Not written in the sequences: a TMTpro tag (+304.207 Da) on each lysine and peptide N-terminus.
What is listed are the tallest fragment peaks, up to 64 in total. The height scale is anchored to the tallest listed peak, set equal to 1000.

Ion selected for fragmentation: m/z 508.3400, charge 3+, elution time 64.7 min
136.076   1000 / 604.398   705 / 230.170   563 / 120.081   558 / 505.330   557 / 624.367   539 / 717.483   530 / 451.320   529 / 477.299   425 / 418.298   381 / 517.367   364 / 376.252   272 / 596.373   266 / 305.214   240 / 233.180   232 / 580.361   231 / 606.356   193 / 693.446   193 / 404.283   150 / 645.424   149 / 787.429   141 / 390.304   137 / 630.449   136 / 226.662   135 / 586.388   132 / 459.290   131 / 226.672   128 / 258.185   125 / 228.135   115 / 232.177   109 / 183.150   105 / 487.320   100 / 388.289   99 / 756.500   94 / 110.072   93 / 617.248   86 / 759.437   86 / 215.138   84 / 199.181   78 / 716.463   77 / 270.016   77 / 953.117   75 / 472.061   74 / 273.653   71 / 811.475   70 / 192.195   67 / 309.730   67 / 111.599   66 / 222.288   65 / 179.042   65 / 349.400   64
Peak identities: 451.320 = y(1) +K, 580.361 = y(2) +E, 693.446 = y(3) +L, 418.298 = b(1) +L, 505.330 = b(2) +S, 604.398 = b(3) +V, 717.483 = b(4) +L, 487.320 = b(2)-H2O, 586.388 = b(3)-H2O, 390.304 = a(1), 305.214 = cleaved tag
Proposed peptide: LSVLLLEK (almost certain)
Modifications: only the fixed ones
Molecular formula: C59[13C]14H129N11[15N]4O18
Calculated monoisotopic mass: 1521.9991 Da
Explained intensity: 34%
Cleavages seen: 7 of 7
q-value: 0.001
Protein: Triokinase/FMN cyclase (TKFC, Q3LXA3)
Protein positions: 435-442
Protein's organism: Homo sapiens
Precursor neutral mass: 1521.998 Da
Order not fixed by the main ion series: none

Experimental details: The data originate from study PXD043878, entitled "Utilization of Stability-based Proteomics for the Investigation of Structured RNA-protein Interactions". The analysed material came from Homo sapiens. The protease used was trypsin. Acquisition details: instrument Orbitrap Exploris 480, fragmentation HCD.